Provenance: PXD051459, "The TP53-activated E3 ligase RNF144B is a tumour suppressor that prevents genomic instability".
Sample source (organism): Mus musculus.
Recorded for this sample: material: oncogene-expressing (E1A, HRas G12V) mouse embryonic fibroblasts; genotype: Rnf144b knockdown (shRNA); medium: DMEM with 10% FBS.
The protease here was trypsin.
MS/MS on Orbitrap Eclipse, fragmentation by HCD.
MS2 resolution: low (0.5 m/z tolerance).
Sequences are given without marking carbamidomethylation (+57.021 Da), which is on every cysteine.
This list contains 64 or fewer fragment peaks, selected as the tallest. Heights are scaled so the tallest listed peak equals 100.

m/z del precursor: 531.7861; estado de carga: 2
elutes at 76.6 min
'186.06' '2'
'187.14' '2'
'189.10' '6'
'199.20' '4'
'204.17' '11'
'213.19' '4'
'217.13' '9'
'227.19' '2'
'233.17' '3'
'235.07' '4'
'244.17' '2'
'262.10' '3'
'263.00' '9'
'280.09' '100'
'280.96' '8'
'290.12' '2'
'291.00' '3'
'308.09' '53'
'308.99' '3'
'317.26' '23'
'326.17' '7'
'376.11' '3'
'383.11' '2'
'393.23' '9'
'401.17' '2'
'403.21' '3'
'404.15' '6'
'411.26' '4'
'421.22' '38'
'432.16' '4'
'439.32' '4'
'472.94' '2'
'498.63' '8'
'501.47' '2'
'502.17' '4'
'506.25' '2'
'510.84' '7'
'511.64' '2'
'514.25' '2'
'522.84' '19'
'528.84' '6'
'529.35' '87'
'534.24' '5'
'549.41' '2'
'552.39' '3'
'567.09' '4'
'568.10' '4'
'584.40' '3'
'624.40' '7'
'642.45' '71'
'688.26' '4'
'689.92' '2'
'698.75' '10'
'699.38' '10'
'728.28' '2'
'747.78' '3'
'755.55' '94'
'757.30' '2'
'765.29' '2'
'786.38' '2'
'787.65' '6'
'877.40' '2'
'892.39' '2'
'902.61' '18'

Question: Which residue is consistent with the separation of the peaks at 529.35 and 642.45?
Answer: That is a gap of 113.10, so it matches leucine or isoleucine (L/I) (residue mass 113.08).

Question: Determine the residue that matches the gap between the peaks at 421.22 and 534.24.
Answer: The residue matching the gap of 113.02 is leucine or isoleucine (L/I), residue mass 113.08.

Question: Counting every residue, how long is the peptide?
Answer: A total of 9 residues.

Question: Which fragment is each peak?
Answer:
  204.17 y2+
  280.09 a2+
  290.12 b2-H2O+
  308.09 b2+
  317.26 y3+
  393.23 a3+
  403.21 b3-H2O+
  421.22 b3+
  522.84 parent-H2O++
  529.35 y5+
  534.24 b4+
  624.40 y6-H2O+
  642.45 y6+
  728.28 b6-H2O+
  755.55 y7+
  902.61 y8+

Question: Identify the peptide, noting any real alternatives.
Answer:
  CFILPDLGK	confident, 99%